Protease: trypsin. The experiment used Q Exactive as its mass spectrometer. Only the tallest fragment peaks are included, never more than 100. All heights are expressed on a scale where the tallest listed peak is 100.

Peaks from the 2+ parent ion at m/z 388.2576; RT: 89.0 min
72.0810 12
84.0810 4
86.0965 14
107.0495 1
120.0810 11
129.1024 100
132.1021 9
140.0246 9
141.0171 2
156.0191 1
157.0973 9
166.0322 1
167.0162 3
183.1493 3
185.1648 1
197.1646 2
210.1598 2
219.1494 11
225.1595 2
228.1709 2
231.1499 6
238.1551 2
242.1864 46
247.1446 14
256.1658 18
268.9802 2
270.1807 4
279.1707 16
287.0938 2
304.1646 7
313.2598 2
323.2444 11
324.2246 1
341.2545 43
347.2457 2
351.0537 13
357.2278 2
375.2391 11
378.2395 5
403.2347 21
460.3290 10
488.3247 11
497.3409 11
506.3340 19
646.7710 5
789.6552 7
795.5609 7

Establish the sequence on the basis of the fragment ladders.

The precursor, m/z 388.2576 with charge state 2+, has neutral mass 774.501 Da.

Reading from the C-terminal end, the y series starts at water plus a proton (19.018):
y1 132.1021: +113.0843 = L/I
y2 279.1707: +147.0686 = F
y3 378.2395: +99.0688 = V
y4 506.3340: +128.0945 = K
Delta (MH+ - last y): 269.17 = a gap that fits L/I + R (order open)

The b ions, taken from the N-terminus, build up from a proton (1.007):
b 157.0973: +156.0900 = a gap that fits R, or G + V (order open)
b 270.1807: +113.0834 = L/I
b 497.3409: +227.1602 = a gap that fits K + V (order open)
Difference between MH+ less water and the last b ion: 260.16 = a gap that fits F + L/I (order open)

What the steps support is (156.0900 Da)LKVFL; they leave the rest open. L = Leu or Ile.

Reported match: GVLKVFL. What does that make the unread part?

156.0900: GV, 156.090 by calculation
The whole peptide comes to 774.500 Da, against 774.501 measured.

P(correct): 95%
Identified fragments: immonium V at 72.0810; immonium K-17 at 84.0810; immonium L/I at 86.0965; immonium F at 120.0810; a2 at 129.1024; y1 at 132.1021; b2 at 157.0973; internal VF-28 at 219.1494; internal KV at 228.1709; a3 at 242.1864; internal VF at 247.1446; b3 at 270.1807; y2 at 279.1707; internal VLK at 341.2545; internal KVF at 375.2391; y3 at 378.2395; y4-18 at 488.3247; b5 at 497.3409; y4 at 506.3340